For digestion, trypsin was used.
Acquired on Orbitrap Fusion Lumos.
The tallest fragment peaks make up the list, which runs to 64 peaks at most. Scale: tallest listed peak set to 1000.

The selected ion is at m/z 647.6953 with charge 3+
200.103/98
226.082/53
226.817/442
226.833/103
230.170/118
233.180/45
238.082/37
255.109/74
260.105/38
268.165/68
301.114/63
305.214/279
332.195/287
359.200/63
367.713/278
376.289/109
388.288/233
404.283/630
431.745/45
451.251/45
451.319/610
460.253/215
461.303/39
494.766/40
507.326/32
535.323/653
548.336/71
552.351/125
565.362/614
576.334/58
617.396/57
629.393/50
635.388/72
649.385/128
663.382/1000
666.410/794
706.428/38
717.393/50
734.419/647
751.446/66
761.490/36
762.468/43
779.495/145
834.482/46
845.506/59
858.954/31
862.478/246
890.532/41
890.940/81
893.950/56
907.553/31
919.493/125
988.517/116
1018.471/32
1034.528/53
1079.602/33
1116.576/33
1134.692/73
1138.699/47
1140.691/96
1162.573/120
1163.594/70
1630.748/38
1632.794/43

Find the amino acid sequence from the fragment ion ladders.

The precursor's neutral mass is 1940.064 Da, given m/z 647.6953 and charge 3+.

y ladder, read from the C-terminal end, beginning with water plus a proton (19.018):
y1 451.319: +432.301 = K(+304.21)
y2 565.362: +114.043 = N
y3 666.410: +101.048 = T
y4 779.495: +113.085 = L/I
y5 907.553: +128.058 = Q
y7 1079.602: +172.049 = maybe D + G; order not shown
Last y -> MH+ (whole peptide): 861.47 = an unresolved gap

b series, N-terminal residue first, counted from a proton (1.007):
b1 404.283: +403.276 = V with the terminal +304.21
b2 535.323: +131.040 = M
b3 663.382: +128.059 = Q
b4 734.419: +71.037 = A
b5 862.478: +128.059 = Q
b6 919.493: +57.015 = G
b7 1034.528: +115.035 = tentatively D

What the steps support is (tmtpro)-VMQAQG[115.035]QLTNK(tmtpro); they leave the rest open. Mass does not tell L from I, so L stands for either.

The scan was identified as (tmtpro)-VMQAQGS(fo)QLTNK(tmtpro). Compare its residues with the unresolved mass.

Gap 115.035 -> S(fo) (115.027)
The peptide's calculated mass is 1940.065 Da.

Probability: 90%
Labelled peaks:
* 200.103 = internal QA
* 260.105 = internal MQ
* 301.114 = internal QGS(fo)
* 305.214 = cleaved tag
* 376.289 = a1
* 404.283 = b1
* 451.319 = y1
* 507.326 = a2
* 535.323 = b2
* 548.336 = y2-NH3
* 565.362 = y2
* 635.388 = a3
* 649.385 = y3-NH3
* 663.382 = b3
* 666.410 = y3
* 706.428 = a4
* 717.393 = b4-NH3
* 734.419 = b4
* 761.490 = y4-H2O
* 762.468 = y4-NH3
* 779.495 = y4
* 834.482 = a5
* 862.478 = b5
* 890.532 = y5-NH3
* 907.553 = y5
* 919.493 = b6
* 1034.528 = b7
* 1079.602 = y7